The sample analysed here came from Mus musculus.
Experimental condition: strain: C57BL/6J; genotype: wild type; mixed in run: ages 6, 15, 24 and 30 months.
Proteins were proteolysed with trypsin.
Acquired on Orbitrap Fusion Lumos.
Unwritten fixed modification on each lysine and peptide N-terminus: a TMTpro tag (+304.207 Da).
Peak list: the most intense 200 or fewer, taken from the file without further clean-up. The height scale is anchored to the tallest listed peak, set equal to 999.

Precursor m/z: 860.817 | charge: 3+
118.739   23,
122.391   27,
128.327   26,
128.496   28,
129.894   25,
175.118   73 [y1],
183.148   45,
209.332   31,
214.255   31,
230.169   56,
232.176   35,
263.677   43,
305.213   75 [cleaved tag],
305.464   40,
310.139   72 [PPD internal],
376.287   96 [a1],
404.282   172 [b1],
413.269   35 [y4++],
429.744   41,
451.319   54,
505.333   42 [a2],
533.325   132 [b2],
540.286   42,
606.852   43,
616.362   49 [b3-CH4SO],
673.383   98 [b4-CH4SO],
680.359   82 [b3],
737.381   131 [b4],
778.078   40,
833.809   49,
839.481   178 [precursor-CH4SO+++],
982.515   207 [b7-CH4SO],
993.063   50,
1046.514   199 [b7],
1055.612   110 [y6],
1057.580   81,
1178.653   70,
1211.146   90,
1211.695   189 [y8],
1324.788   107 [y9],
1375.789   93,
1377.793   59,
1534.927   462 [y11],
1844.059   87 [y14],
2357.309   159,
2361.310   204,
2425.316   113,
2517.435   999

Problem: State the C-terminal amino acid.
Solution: It is arginine (R).

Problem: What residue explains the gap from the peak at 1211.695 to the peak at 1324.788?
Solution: They sit 113.093 apart, and that matches leucine or isoleucine (L/I) (residue mass 113.084).

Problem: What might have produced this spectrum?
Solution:
1. VEM[+15.9949]GPPDPILGVTEAFKR - very high, 99%

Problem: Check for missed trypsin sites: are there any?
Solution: 1 left uncut: after K17.

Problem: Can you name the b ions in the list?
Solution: b1, b2, b3, b4 and b7.

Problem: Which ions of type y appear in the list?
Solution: y1, y4, y6, y8, y9, y11 and y14.